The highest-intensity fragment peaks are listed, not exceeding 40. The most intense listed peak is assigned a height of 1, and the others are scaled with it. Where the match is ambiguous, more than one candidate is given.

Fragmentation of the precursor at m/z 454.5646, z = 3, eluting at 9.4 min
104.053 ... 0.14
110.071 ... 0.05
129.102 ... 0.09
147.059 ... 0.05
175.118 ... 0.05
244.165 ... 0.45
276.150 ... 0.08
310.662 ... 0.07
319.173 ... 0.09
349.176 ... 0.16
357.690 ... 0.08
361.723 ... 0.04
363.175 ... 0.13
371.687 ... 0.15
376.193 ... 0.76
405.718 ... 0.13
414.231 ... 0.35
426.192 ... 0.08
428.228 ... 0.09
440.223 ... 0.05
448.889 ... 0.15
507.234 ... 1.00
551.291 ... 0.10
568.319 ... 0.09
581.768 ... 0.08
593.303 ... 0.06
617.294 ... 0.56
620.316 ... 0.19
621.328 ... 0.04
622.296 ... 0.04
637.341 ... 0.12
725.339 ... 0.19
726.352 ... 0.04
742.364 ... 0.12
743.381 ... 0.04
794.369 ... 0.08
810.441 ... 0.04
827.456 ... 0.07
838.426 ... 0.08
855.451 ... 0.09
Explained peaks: immonium M = 104.053, y1 = 175.118, b5-17^2 = 276.150, y6^2 = 310.662, y3 = 319.173, b6-17^2 = 363.175, b6^2 = 371.687, y4 = 376.193, b7^2 = 428.228, ARPD internal = 440.223, precursor-17^3 = 448.889, y5 = 507.234, b5-17 = 551.291, b5 = 568.319, y10^2 = 581.768, y11^2 = 617.294, y6 = 620.316, b6-17 = 725.339, b6 = 742.364, y7 = 794.369, a7 = 827.456, b7-17 = 838.426, b7 = 855.451
Candidates, best first:
* KARPDC[Propionamide]IMGSGR: 90%
Molecular formula: C54H96N20O17S2 | Calculated monoisotopic mass: 1360.6704 Da | Precursor mass error: +1.2 ppm | Bonds covered: 8 of 11 | From protein: Malate dehydrogenase (Oxaloacetate-decarboxylating) (NADP(+)) (Amuc_2106, B2UPN7) | Taxon: Akkermansia muciniphila

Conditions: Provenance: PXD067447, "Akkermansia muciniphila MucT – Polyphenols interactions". Taxon: Akkermansia muciniphila ATCC BAA-835. Sample details: strain: MucT (ATCC BAA-835); material: cells; medium: basal medium; treatment: vehicle control; time: 21 h. Proteolytic enzyme: trypsin. Peptides were fragmented with HCD and the spectra were recorded on Orbitrap Exploris 480.